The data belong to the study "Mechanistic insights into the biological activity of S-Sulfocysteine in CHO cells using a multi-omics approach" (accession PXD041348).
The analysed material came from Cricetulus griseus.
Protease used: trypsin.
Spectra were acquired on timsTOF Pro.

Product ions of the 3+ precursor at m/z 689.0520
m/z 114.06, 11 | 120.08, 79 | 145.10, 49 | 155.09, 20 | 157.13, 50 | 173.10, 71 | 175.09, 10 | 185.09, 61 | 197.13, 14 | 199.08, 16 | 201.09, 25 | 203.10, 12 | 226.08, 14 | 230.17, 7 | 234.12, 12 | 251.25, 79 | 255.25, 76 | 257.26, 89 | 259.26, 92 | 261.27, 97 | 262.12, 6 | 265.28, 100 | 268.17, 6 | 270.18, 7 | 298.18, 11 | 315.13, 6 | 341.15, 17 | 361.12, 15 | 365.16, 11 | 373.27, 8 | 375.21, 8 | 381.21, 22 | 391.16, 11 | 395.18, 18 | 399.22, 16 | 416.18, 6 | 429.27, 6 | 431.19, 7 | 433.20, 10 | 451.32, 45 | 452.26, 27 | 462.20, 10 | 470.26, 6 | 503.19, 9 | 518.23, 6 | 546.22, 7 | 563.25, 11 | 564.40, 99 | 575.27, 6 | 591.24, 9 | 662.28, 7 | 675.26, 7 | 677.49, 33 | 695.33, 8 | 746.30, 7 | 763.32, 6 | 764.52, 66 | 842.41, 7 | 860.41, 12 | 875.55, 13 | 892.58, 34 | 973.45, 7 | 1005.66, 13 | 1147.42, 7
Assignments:
y1 +K(+304.21)	451.32
y2 +L	564.40
y3 +L	677.49
y4 +S	764.52
y5 +Q	892.58
y6 +L	1005.66
b1 +(+42.01)-A	114.06
b2 +A	185.09
b3 +L	298.18
b4 +T	399.22
b5 +A	470.26
b8 +ENF	860.41
y5-NH3	875.55
b4-H2O	381.21
b5-H2O	452.26
b7-H2O	695.33
b8-H2O	842.41
a3	270.18
internal AEN	315.13
internal ENF	391.16
internal TAEN	416.18
internal AENF	462.20
Imm-F	120.08
Hits:
1. (+42.01)-AALTAENFEALQSLLK(+304.21): confident
Calculated monoisotopic mass: 2064.1428 Da; Mass error: -4.2 ppm; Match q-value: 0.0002; Residues the ladder does not order: E6-F8, E9-A10